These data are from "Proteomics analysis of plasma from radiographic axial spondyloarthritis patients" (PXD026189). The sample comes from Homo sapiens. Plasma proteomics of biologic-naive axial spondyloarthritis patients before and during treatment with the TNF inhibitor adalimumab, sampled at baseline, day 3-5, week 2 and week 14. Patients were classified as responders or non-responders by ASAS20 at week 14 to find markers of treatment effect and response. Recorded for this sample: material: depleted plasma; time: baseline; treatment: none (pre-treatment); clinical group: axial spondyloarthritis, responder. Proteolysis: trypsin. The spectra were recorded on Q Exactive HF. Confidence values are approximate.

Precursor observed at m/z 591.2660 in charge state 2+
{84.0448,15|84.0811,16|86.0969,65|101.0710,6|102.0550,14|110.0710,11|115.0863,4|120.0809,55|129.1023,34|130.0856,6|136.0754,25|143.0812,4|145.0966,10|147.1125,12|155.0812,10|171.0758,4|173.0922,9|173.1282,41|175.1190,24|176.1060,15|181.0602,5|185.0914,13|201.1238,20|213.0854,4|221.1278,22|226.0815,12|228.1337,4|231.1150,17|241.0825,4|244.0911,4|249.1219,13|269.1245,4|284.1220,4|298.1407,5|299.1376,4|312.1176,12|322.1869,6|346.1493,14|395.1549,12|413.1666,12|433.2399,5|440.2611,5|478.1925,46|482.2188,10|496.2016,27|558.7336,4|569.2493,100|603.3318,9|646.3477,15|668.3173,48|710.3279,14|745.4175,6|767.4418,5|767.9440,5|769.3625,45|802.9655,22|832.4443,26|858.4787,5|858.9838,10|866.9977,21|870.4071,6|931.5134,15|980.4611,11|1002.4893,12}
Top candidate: (-17.03)-QEATTVSC(+57.02)FR (confidence 0.99)
Modified residues: cyclisation to pyroglutamate on the N-terminus and carbamidomethylation on C8
Elemental formula: C49H76N14O18S
Error: -0.7 ppm
Matched intensity: 39%
Cleavages seen: 8 of 9
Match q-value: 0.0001
From protein: Hepatocyte growth factor-like protein (MST1, P26927)
Protein's organism: Homo sapiens
Explained peaks: 569.2493 [y4]; 120.0809 [Imm-F]; 668.3173 [y5]; 769.3625 [y6]; 496.2016 [b5-H2O]; 175.1190 [y1]; 84.0448 [a1]; 102.0550 [Imm-E]; 395.1549 [b4-H2O]; 413.1666 [b4]; 312.1176 [b3]; 482.2188 [y3]; 101.0710 [Imm-Q]; 870.4071 [y7]; 322.1869 [y2]; 284.1220 [a3]; 213.0854 [a2]; 241.0825 [b2]